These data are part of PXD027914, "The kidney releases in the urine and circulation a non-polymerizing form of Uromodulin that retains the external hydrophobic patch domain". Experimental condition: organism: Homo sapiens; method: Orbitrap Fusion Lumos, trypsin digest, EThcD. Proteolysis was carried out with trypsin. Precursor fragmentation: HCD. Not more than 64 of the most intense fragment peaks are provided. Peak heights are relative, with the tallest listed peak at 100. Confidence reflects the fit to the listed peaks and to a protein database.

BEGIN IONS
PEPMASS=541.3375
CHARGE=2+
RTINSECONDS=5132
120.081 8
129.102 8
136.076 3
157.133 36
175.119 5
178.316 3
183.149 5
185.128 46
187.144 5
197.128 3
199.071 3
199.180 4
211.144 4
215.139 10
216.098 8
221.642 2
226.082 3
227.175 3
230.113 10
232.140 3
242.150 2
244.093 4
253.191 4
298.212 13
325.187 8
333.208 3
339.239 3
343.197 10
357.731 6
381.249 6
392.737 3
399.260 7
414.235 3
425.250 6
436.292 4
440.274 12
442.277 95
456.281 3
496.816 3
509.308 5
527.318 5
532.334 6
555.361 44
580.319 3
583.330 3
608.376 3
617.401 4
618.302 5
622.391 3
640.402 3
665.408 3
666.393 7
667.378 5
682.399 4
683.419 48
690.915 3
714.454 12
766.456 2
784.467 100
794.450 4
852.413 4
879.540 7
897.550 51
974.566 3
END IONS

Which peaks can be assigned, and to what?
y7	784.467
y4	442.277
y8	897.550
y6	683.419
b2	185.128
y5	555.361
a2	157.133
b3	298.212
y8-H2O²⁺	440.274
TQ internal	230.113
LTQ internal	343.197
LT internal	215.139
LTQ-H2O internal	325.187
b4	399.260
y8-H2O	879.540
y6-NH3	666.393
p-H2O²⁺	532.334
y4-NH3	425.250
b4-H2O	381.249
b5	527.318
b5-H2O	509.308
IP-CO internal	183.149
LT-CO internal	187.144
y1	175.119
LL-CO internal	199.180
IP internal	211.144
LLTQ internal	456.281
y9-H2O²⁺	496.816
y2	232.140
LL internal	227.175
LT-H2O internal	197.128
b6-H2O	622.391
y7²⁺	392.737
b6	640.402
y7-H2O	766.456
QI internal	242.150

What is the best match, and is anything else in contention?
ALLTQIPLGR (prob. 0.90)

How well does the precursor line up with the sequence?
-4.7 ppm, based on a calculated m/z of 541.3400.

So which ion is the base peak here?
The signal at m/z 784.467 corresponds to y7, namely the last 7 residues (TQIPLGR), charge 1+.